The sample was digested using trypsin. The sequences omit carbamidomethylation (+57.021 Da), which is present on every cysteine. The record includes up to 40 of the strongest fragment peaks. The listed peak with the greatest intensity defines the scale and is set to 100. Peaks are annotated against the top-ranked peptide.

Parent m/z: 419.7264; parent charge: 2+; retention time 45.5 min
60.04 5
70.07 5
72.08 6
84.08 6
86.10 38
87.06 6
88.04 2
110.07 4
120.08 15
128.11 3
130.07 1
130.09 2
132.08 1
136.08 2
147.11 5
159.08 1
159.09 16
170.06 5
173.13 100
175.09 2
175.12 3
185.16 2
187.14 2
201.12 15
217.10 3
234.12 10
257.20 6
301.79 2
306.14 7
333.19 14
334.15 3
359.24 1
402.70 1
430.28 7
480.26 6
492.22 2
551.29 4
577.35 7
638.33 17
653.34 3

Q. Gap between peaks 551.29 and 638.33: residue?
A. Gap: 87.04 | Match: serine (S) | Residue mass: 87.03

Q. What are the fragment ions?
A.
mz,ion
60.04,a1
84.08,imm. K-NH3
86.10,imm. L/I
120.08,imm. F
130.09,y1-NH3
147.11,y1
159.08,int. SA
159.09,imm. W
173.13,a2
201.12,b2
306.14,int. SAF
333.19,y2
334.15,int. FW
480.26,y3
551.29,y4
638.33,y5

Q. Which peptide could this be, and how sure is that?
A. SLSAFWK, probability 98%

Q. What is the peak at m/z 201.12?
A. The peak at m/z 201.12 is assigned to b2, which represents the first 2 residues (SL), charge 1+.

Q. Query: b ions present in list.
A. b2.

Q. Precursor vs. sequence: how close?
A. Using the theoretical m/z of 419.7265, one obtains an error of -0.3 ppm.